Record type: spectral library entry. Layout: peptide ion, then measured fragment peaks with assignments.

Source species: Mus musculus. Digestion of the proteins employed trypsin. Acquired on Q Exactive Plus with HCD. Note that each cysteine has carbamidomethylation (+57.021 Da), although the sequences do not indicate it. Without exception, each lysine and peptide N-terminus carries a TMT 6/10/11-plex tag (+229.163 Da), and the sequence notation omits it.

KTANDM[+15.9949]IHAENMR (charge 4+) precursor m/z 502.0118
101.071 2
102.055 1 immonium E
110.071 71 immonium H
112.087 4 immonium R-NH3
115.086 1
116.070 3
120.081 7
136.075 4
157.107 1 y1-H2O+
158.092 6 y1-NH3+
166.060 1
175.118 28 y1+
181.107 3 internal-HA-CO
209.102 5 internal-HA
217.081 3
230.169 34 intact tag
236.135 1
266.164 1
273.211 6
280.218 3
287.133 1 internal-TAN
289.132 1 y2-NH3+
294.217 3 b1++
301.206 11
301.242 3
306.157 3 y2+
315.128 3 internal-AEN
329.236 1
344.739 3 b2++
366.260 1
367.227 4
376.274 5
379.172 20 y6++
380.259 6 b3++
386.239 4
403.173 1 y3-NH3+
420.199 9 y3+
423.282 5
431.924 2
435.714 1 y7++
437.280 11 b4++
441.255 1
444.264 6
445.791 4
453.258 1
454.704 1
458.299 1
458.800 6
471.997 1
472.247 1
473.326 4
475.324 3
480.795 3
481.295 5
482.007 1
486.013 15 parent-CH4SO++++
486.262 11 parent-CH4SO++++ 13C
487.303 1
492.784 1
494.292 9
494.793 100 b5++
497.509 2 parent-H2O++++
499.305 4
504.331 4
508.284 1
514.319 2
531.294 1
535.809 2
536.311 24
549.242 12 y4+
560.358 6
567.299 1 b11+++
568.310 12 b6++
578.853 4
592.853 11
595.304 1
595.975 3
603.251 2 y5-NH3+
610.858 1
612.391 2
617.642 1
620.279 41 y5+
620.330 2
624.848 6 b7++
675.385 1
699.418 1
702.374 7
757.338 15 y6+
773.407 1
810.448 1
828.460 1
831.448 1
832.452 1
834.457 1
844.447 4
845.437 6
847.455 5
848.500 1
870.419 2 y7+
1071.606 3
Probability correct: 99%

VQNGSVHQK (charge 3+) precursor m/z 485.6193
101.071 1 immonium Q
110.071 100 immonium H
111.055 4
133.060 1
138.066 1
154.107 1
155.092 6
156.113 1
156.120 1
157.117 1
158.092 3
158.963 1
164.920 1
166.060 4
173.149 3
175.118 11
176.159 4
186.153 3
188.159 2
199.107 3
209.139 1 internal-VH-CO
220.108 1
230.169 58 intact tag
237.134 4 internal-VH
248.180 45
249.097 4
257.144 3
263.192 1
266.123 5 internal-HQ
271.176 3
284.134 1
286.173 5
301.242 6 a1+
303.680 11
305.697 1
308.720 6
314.684 6
321.199 30 y3++
326.191 2
326.683 1
329.237 12 b1+
332.191 1
334.034 1
335.098 1
335.689 1
336.050 2
338.048 1
340.189 1
340.680 1
346.264 1
349.194 4
350.193 65
370.734 2 y4++
376.274 43 y1+
386.260 1
398.160 18
414.837 5
429.302 1 a2+
431.280 1
432.849 6
457.295 18 b2+
464.625 1
464.937 1
473.328 1
473.562 1
473.895 1
476.262 2 b7++
476.292 5
479.568 1
479.617 3 parent-H2O+++
479.898 3
479.944 4 parent-NH3+++
504.332 59 y2+
532.291 2
543.343 2 a3+
555.299 4 y8-NH3++
571.339 4 b3+
600.365 2 a4+
606.353 1
628.359 15 b4+
640.850 1
641.391 17 y3+
641.855 1
649.861 1
650.372 3
650.868 3
685.381 1
687.395 15 a5+
697.380 11 b5-H2O+
700.385 1
715.391 44 b5+
740.456 1 y4+
768.452 1
769.446 1
786.464 14 a6+
795.464 3
796.452 7 b6-H2O+
799.473 3
814.459 20 b6+
Probability correct: 99%